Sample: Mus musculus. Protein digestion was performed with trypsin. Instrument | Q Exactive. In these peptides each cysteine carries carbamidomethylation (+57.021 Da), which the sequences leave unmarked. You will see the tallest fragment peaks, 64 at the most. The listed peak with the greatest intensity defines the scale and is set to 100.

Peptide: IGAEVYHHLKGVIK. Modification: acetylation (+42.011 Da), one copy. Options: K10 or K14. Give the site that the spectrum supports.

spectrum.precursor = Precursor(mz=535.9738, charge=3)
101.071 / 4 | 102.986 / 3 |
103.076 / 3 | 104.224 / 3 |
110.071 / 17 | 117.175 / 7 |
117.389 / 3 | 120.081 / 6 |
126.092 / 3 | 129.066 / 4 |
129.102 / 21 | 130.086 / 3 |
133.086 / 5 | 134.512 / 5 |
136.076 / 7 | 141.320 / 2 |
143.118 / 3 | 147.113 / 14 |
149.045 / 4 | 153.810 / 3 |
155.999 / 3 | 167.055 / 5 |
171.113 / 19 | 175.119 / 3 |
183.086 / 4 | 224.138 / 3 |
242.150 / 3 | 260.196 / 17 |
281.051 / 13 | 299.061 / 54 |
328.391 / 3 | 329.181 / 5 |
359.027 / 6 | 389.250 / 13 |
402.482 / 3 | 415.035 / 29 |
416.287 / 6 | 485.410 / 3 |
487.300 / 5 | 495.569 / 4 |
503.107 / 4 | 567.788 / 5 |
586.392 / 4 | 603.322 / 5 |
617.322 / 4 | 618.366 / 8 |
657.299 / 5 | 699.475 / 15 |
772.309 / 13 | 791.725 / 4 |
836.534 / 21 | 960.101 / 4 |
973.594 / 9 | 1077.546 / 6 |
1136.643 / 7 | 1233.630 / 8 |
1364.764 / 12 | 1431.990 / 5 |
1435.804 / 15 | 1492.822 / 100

The modification is placed on K10, which gives IGAEVYHHLK(ac)GVIK. Localization to K10 is in line with y1 at 147.113, y2 at 260.196 and y4 at 416.287; localization to K14 is not.

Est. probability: 99%
Annotation:
147.11  y1
260.20  y2
416.29  y4
586.39  y5
699.48  y6
836.53  y7
973.59  y8
487.30  y8++
618.37  y10++
1364.76  y11
1435.80  y12
1492.82  y13
171.11  b2
242.15  b3
129.10  y1-H2O
130.09  y1-NH3
224.14  b3-H2O
143.12  a2
101.07  int. GA-CO
129.07  int. GA
110.07  immonium H
126.09  immonium K(ac)-NH3
136.08  immonium Y